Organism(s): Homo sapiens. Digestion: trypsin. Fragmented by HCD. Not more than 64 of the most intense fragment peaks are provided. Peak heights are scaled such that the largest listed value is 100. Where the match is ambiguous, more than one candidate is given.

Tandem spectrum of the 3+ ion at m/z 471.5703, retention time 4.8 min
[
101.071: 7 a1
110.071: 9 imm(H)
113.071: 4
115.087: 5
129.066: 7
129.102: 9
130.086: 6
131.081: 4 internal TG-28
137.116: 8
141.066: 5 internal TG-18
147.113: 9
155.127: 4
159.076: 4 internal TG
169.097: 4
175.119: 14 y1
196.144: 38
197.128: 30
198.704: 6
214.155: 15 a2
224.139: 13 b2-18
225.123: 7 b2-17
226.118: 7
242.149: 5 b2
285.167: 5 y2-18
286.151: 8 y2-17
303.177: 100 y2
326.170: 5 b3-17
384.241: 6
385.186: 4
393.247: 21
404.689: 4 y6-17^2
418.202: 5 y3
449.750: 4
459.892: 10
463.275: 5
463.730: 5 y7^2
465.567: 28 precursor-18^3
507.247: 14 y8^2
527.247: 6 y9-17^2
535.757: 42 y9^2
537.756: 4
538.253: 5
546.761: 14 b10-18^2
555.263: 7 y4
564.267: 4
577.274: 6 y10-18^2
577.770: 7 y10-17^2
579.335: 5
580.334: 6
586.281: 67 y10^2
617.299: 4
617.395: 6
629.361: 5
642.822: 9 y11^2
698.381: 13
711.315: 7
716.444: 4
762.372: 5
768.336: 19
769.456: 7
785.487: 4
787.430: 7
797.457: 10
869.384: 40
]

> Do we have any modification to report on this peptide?
No, nothing to report.

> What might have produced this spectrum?
QLTGSTNRHDQR
Posterior probability: 0.99

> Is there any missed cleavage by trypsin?
1 altogether: after R8.

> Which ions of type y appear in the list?
y1, y2, y3, y4, y7, y8, y9, y10 and y11.

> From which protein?
Zinc finger protein 845 (ZNF845, Q96IR2), residues 118 to 129.

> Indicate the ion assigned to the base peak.
Ion: y2. m/z: 303.177. Corresponds to the last 2 residues (QR), charge 1+.